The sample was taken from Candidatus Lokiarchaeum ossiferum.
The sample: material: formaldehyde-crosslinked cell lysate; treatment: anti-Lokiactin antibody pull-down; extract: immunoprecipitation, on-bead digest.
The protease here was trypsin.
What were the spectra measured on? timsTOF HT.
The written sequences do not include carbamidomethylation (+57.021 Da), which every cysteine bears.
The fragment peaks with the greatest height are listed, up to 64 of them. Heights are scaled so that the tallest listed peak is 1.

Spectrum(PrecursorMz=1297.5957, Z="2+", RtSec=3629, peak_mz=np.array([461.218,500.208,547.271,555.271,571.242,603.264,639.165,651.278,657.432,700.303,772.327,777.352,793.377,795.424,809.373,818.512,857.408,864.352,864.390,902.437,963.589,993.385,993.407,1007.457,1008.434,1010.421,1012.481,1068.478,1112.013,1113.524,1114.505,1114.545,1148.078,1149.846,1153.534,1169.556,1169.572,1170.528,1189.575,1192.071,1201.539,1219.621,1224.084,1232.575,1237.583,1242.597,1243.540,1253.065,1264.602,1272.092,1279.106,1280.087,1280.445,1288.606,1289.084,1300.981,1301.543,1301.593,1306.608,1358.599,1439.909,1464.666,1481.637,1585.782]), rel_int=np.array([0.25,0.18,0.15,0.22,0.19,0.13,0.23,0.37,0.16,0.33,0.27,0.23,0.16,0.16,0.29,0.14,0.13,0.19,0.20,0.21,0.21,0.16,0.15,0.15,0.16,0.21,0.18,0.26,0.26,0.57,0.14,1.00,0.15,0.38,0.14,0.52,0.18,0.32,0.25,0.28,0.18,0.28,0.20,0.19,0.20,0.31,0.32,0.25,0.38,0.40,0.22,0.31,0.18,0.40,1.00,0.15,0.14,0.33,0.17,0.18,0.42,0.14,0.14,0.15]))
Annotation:
902.437,y7+
1113.524,y9+ +PN
1358.599,y11+ +NM
857.408,y14++ +EIL
1012.481,y16++ +FY
500.208,b4+
571.242,b5+ +A
1010.421,b8+ +FYE
772.327,y6-NH3+
1224.084,y20-H2O++
700.303,b6-H2O+
864.352,b7-NH3+
993.385,b8-NH3+
1464.666,b12-NH3+
1288.606,p-H2O++
1289.084,p-NH3++
Leading candidate: EQQNAFYEILNMPNLNEEQRN (possible, 50%)